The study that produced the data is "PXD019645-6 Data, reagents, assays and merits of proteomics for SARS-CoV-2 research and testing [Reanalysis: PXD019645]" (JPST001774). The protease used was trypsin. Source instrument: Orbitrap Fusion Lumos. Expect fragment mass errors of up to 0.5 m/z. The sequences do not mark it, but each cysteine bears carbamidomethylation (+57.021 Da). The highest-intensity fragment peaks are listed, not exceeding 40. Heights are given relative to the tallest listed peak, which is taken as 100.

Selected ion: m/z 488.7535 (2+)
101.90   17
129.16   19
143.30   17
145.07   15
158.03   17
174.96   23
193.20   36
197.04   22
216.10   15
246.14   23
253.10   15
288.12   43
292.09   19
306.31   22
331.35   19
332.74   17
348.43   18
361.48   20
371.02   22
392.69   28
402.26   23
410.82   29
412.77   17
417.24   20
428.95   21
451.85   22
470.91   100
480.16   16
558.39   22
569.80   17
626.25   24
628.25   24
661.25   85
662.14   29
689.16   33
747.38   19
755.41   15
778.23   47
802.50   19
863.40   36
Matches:
1) GRTNMELR: 95%
Theoretical neutral mass: 975.4920 Da; Error: +0.5 ppm; Explained intensity: 17%; Bonds covered: 4 of 7; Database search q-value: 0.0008
Labelled peaks: y1-NH3 = 158.03; y1 = 174.96; b2-NH3 = 197.04; y2 = 288.12; y3 = 417.24; b4 = 428.95; b6 = 689.16